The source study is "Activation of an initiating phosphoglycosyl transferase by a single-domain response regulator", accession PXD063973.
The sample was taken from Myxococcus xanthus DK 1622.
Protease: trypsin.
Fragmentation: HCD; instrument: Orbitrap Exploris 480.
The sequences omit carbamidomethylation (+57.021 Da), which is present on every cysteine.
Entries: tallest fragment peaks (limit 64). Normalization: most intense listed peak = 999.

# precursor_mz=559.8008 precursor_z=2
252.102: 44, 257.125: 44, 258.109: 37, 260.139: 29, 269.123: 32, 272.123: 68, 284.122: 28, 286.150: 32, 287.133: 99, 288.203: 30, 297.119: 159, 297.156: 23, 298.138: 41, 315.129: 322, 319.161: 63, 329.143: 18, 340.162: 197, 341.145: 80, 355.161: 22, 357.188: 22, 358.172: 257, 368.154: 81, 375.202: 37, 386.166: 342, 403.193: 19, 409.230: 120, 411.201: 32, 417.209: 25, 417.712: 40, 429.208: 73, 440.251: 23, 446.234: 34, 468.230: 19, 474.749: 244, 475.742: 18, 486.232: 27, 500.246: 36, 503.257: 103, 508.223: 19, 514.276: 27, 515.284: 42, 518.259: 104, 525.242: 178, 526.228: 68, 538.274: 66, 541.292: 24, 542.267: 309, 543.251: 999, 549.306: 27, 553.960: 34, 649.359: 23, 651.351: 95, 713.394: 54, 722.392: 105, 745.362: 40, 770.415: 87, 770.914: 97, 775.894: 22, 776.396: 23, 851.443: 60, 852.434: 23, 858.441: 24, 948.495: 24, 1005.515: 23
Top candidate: LGPEALEPHR
Match probability: 99%
Next best: none in contention
Mods: none | Mass error: -0.9 ppm | Explained intensity: 16% | Bond coverage: 7 of 9 | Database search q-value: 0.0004 | Protein's organism: Myxococcus xanthus | Residues the ladder does not order: P8-R10
Ion assignments: 409.230 = y(3); 417.209 = y(7)-H2O 2+; 417.712 = y(7)-NH3 2+; 474.749 = y(8) 2+; 503.257 = y(9) 2+; 538.274 = y(4); 651.351 = y(5); 722.392 = y(6); 851.443 = y(7); 948.495 = y(8); 1005.515 = y(9)